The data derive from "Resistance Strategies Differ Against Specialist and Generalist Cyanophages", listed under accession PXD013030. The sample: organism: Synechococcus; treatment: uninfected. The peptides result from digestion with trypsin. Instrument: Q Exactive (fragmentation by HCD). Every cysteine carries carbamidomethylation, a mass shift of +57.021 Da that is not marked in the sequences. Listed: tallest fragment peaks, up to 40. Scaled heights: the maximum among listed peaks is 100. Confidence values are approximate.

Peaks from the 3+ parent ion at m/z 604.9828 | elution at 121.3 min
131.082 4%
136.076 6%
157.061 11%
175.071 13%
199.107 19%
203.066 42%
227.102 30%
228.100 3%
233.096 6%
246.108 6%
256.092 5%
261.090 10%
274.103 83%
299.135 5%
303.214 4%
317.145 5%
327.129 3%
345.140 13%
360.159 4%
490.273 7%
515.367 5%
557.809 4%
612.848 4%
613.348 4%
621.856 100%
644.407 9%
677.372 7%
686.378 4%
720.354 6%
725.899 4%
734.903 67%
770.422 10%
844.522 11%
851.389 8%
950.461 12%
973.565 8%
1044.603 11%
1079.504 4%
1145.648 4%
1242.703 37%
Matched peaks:
303.214: y2
515.367: y4
644.407: y5
844.522: y7
973.565: y8
1044.603: y9
1145.648: y10
1242.703: y11
621.856: y11++
686.378: y12++
734.903: y13++
770.422: y14++
203.066: b2
274.103: b3
345.140: b4
612.848: y11-H2O++
613.348: y11-NH3++
677.372: y12-H2O++
725.899: y13-H2O++
256.092: b3-H2O
327.129: b4-H2O
175.071: a2
246.108: a3
317.145: a4
199.107: int. PT
227.102: int. PE
Leading candidate: SDAAPEPTAESLEVIRK
Estimated probability: 0.99
Runners-up: none
Chemical formula: C77H129N21O29
Precursor mass error: +0.0 ppm
Intensity explained: 85%
Backbone bonds with an ion: 12 of 16
Measured neutral mass: 1811.927 Da
Residues the ladder does not order: S1-D2, S11-L12, V14-I15, R16-K17